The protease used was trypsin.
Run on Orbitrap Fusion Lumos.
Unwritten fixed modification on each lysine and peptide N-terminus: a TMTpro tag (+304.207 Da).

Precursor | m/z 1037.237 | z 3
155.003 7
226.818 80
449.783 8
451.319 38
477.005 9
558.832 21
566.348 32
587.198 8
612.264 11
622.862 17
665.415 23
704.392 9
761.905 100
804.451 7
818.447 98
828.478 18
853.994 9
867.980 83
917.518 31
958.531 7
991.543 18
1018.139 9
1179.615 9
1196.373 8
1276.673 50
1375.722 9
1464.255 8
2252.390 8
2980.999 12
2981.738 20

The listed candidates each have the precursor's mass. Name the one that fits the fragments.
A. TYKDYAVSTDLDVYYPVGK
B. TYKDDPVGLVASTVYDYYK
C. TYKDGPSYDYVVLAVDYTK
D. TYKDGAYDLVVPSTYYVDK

TYKDGAYDLVVPSTYYVDK, option D.

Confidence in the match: near certain
Interpreted peaks: 451.319 (y1); 566.348 (y2); 665.415 (y3); 828.478 (y4); 991.543 (y5); 1179.615 (y7); 1276.673 (y8); 558.832 (b4²⁺); 622.862 (b6²⁺); 704.392 (b7²⁺); 761.905 (b8²⁺); 818.447 (b9²⁺); 867.980 (b10²⁺); 917.518 (b11²⁺); 612.264 (int(PSTYY))